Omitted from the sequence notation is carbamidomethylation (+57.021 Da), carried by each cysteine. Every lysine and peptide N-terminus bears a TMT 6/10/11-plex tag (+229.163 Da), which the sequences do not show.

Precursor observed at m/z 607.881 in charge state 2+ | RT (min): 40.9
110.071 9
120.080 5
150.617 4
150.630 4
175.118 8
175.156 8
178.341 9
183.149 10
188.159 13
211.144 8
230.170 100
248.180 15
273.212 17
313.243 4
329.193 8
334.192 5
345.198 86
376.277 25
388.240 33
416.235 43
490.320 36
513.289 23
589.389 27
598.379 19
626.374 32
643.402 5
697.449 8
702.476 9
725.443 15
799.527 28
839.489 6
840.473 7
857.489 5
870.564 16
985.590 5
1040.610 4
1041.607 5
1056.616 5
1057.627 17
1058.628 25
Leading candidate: DAPIVNK, 99%
Formula: C49[13C]8H97N11[15N]2O15
Theoretical neutral mass: 1213.7436 Da
Order not fixed by the main ion series: none
Explained peaks: 376.277 -> y1 +K; 490.320 -> y2 +N; 589.389 -> y3 +V; 702.476 -> y4 +I; 799.527 -> y5 +P; 870.564 -> y6 +A; 345.198 -> b1 +D; 416.235 -> b2 +A; 513.289 -> b3 +P; 626.374 -> b4 +I; 725.443 -> b5 +V; 839.489 -> b6 +N; 388.240 -> a2; 598.379 -> a4; 697.449 -> a5; 183.149 -> internal PI-CO; 211.144 -> internal PI; 230.170 -> tag ion

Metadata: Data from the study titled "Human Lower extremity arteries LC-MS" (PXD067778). This one is from Homo sapiens. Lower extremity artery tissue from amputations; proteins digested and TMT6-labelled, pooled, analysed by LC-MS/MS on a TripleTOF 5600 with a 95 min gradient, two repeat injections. Sample conditions: material: lower extremity artery. Proteolysis: trypsin. MS2 spectra: HCD, acquired on TripleTOF 5600.